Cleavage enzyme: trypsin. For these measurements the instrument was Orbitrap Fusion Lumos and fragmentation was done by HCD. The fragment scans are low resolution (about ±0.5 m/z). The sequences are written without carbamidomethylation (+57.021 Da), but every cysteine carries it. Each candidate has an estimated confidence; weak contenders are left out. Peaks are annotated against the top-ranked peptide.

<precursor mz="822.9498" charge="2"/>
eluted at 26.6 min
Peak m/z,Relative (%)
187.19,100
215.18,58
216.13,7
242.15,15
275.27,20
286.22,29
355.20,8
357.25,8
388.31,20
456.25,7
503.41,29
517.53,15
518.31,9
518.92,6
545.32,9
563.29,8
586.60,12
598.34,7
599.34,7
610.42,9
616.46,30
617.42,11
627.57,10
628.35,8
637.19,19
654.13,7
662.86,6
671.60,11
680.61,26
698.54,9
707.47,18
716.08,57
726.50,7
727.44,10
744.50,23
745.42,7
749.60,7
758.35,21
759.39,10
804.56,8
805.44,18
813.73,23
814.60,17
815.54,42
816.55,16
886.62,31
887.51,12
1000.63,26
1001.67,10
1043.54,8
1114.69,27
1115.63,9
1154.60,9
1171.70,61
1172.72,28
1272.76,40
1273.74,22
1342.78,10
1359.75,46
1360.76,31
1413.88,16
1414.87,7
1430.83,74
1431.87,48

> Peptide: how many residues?
A total of 16 residues.

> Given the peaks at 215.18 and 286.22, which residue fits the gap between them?
The match is alanine (A): gap 71.04, residue mass 71.04.

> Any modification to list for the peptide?
No, none to report.

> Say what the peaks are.
275.27: y2 +KK | 388.31: y3 +I | 503.41: y4 +D | 616.46: y5 +L | 744.50: y6 +Q | 815.54: y7 +A | 886.62: y8 +A | 1000.63: y9 +N | 1114.69: y10 +N | 1171.70: y11 +G | 586.60: y11++ | 1272.76: y12 +T | 637.19: y12++ | 1359.75: y13 +S | 680.61: y13++ | 1430.83: y14 +A | 716.08: y14++ | 215.18: b2 +TI | 286.22: b3 +A | 598.34: y5-H2O | 599.34: y5-NH3 | 726.50: y6-H2O | 727.44: y6-NH3 | 1154.60: y11-NH3 | 671.60: y13-H2O++ | 355.20: b4-H2O | 456.25: b5-H2O | 187.19: a2 | 1342.78: y13-NH3 or a14 | 745.42: y6 M+1 | 816.55: y7 M+1 | 887.51: y8 M+1 | 1001.67: y9 M+1 | 1115.63: y10 M+1 | 1172.72: y11 M+1 | 1273.74: y12 M+1 | 1360.76: y13 M+1 | 1431.87: y14 M+1

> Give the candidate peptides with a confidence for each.
TIASTGNNAAQLDIKK
Conf.: confident
Runners-up: none

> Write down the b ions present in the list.
b2 and b3.

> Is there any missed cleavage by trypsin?
1, after K15.

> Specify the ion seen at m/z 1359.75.
m/z 1359.75 is identified as y13, representing the last 13 residues (STGNNAAQLDIKK), charge 1+.

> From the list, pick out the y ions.
y2, y3, y4, y5, y6, y7, y8, y9, y10, y11, y12, y13 and y14.